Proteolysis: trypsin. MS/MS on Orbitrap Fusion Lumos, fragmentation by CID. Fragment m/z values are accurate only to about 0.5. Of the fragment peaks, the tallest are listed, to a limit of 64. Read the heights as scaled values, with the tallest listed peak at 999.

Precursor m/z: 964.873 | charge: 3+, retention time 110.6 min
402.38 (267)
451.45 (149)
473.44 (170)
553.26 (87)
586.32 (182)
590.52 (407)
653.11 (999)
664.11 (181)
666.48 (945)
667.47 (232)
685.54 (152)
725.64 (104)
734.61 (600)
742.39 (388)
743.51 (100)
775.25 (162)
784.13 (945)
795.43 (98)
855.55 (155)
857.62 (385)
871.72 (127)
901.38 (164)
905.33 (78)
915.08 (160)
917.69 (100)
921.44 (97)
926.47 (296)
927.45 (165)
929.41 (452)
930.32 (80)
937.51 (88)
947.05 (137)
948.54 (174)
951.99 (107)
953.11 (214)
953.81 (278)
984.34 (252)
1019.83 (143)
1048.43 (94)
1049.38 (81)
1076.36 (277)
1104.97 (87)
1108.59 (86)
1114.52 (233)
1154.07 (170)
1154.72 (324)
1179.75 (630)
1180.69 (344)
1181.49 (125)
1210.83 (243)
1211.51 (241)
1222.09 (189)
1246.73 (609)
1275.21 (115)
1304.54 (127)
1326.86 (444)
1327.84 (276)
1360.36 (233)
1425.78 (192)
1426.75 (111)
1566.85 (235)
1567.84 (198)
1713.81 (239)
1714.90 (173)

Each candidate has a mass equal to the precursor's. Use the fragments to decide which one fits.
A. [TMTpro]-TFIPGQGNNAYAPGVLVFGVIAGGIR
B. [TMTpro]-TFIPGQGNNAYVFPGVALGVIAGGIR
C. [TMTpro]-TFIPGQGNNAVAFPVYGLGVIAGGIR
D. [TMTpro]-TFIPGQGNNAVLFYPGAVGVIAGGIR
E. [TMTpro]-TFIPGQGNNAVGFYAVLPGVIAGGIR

(B)

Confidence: confident, 99%
Fragment assignments: 653.11 = b10++ | 784.13 = b12++ | 666.48 = b3 | 1179.75 = y13 | 734.61 = b11++ | 1326.86 = y14 | 590.52 = y13++ | 742.39 = y8 | 857.62 = b13++ | 1180.69 = y13 iso1 | 926.47 = y10 | 1076.36 = b18++ | 1327.84 = y14 iso1 | 402.38 = y4 | 984.34 = b16++ | 1210.83 = b21++ | 1713.81 = b13 | 1566.85 = b12 | 1114.52 = y23++ | 1567.84 = b12 iso1 | 1425.78 = y15 | 586.32 = y6 | 664.11 = y14++ | 948.54 = b6 | 1714.90 = b13 iso1 | 473.44 = y5 | 1154.07 = b20++ | 927.45 = y10 iso1 | 855.55 = y9 | 685.54 = y7 | 1019.83 = b17++ | 1304.54 = b10 | 1426.75 = y15 iso1 | 743.51 = y8 iso1 | 795.43 = y16++ | 553.26 = b2